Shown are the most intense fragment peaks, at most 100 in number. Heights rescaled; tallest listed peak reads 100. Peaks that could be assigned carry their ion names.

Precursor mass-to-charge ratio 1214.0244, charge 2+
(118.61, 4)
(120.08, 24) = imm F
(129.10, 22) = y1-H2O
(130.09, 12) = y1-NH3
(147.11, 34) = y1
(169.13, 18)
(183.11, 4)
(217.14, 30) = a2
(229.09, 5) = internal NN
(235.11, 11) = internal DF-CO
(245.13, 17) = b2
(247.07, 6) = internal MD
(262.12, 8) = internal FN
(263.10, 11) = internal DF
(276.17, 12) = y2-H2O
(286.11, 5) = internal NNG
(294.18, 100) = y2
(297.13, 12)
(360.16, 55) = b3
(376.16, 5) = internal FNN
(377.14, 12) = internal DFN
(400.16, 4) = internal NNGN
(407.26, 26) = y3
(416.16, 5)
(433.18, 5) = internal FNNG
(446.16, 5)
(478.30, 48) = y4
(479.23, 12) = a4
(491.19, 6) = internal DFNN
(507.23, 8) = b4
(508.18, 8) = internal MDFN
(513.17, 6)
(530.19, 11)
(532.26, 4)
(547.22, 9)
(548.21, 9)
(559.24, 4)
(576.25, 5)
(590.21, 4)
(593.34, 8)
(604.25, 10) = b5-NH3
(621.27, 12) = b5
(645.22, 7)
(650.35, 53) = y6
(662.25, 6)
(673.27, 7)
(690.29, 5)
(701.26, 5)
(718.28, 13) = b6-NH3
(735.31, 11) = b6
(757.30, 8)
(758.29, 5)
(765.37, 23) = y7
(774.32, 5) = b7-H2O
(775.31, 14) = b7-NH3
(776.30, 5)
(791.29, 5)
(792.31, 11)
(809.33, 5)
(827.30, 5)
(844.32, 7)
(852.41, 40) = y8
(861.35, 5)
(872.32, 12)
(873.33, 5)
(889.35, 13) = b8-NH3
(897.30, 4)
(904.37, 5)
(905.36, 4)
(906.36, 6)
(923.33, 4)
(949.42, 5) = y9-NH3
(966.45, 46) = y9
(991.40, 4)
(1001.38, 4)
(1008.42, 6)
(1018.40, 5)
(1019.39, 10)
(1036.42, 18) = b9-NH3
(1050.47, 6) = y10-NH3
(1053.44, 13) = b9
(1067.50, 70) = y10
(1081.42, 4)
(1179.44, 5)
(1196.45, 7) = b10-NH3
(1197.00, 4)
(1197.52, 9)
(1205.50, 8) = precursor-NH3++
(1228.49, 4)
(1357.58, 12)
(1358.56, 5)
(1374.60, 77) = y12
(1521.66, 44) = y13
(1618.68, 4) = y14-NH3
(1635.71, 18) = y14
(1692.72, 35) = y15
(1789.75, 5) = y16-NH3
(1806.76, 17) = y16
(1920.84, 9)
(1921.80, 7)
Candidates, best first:
* LMDFNNGNFC[Carbamidomethyl]FTNSDGDAIFK (secure)
Calculated mass: 2426.0307 Da | Mass error: +1.4 ppm | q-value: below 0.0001 | Precursor neutral mass: 2426.034 Da

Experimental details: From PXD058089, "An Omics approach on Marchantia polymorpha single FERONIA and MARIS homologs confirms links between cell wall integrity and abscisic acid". The sample was prepared from Marchantia polymorpha. Enzymatic digestion was performed using trypsin. Instrument used: Q Exactive Plus. Fragmentation used: HCD.